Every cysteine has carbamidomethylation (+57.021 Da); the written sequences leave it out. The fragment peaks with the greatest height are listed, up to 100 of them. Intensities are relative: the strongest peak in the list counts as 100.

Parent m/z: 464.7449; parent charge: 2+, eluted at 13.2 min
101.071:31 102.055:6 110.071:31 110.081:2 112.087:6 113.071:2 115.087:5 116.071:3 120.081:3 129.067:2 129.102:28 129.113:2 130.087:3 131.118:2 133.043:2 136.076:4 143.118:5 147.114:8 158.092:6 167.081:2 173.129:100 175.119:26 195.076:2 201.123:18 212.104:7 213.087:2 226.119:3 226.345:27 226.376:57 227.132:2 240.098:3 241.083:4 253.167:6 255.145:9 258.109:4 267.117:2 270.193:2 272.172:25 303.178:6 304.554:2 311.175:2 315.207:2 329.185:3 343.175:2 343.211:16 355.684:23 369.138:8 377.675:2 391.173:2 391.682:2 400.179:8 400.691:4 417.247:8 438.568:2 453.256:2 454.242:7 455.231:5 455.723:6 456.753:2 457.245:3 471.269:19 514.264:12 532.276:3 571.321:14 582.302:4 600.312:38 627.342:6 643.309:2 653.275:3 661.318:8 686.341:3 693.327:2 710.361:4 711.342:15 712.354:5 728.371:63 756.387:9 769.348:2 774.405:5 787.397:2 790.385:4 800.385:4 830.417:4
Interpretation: SLQEQAPR
Conf.: 99%
Molecular formula: C38H65N13O14
Theoretical neutral mass: 927.4774 Da
Mass error: -2.3 ppm
Matched intensity: 54%
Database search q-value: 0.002
From protein: NEDD4-binding protein 3 (N4BP3, O15049)
Measured neutral mass: 927.475 Da
Order taken from the database: S1-L2
Labelled peaks: 173.13 (a2) | 728.37 (y6) | 600.31 (y5) | 101.07 (imm. Q) | 175.12 (y1) | 272.17 (y2) | 355.68 (y6-H2O++) | 471.27 (y4) | 201.12 (b2) | 343.21 (y3) | 711.34 (y6-NH3) | 255.15 (y2-NH3) | 454.24 (y4-NH3) | 102.06 (imm. E) | 158.09 (y1-NH3) | 112.09 (imm. R-NH3) | 258.11 (int QE) | 710.36 (y6-H2O) | 582.30 (y5-H2O) | 329.19 (b3) | 240.10 (int QE-H2O) | 453.26 (y4-H2O) | 129.11 (imm. R) | 311.18 (b3-H2O)

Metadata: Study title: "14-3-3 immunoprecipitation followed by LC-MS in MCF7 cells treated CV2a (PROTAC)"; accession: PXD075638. Taxonomy: Homo sapiens. The sample was digested using trypsin. These are HCD spectra acquired on Orbitrap Exploris 480.